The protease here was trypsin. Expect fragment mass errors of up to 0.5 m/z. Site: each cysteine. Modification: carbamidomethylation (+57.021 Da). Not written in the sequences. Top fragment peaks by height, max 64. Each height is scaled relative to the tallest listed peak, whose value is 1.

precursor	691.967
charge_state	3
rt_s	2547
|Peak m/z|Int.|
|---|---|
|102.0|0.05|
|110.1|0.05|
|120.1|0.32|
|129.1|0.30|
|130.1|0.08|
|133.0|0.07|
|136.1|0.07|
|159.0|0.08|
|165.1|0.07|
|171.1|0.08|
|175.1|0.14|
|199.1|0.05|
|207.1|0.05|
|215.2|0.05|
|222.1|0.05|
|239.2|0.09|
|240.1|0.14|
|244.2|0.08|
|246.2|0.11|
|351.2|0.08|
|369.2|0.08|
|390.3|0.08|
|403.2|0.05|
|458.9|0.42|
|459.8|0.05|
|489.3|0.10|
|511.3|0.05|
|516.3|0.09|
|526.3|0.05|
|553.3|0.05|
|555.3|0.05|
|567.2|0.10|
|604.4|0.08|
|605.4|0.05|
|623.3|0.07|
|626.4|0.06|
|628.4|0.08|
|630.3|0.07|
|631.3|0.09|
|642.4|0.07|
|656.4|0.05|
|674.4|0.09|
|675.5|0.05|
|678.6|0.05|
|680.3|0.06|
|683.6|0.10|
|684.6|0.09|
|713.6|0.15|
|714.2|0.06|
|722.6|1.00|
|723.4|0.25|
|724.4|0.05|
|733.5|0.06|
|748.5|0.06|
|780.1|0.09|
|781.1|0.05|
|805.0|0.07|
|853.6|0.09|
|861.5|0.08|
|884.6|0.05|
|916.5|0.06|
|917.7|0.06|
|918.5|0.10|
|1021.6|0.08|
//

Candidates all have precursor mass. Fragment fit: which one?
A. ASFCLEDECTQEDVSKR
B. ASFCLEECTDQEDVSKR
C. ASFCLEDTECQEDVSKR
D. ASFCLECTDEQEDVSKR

ASFCLEDTECQEDVSKR, option C.

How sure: 99%
Peak annotations: y1 (175.1), y3 (390.3), y4 (489.3), y5 (604.4), y6 (733.5), y7 (861.5), y8 (1021.6), y8^2+ (511.3), y10^2+ (626.4), y12^2+ (748.5), y13^2+ (805.0), b2 (159.0), a6 (680.3), imm(F) (120.1)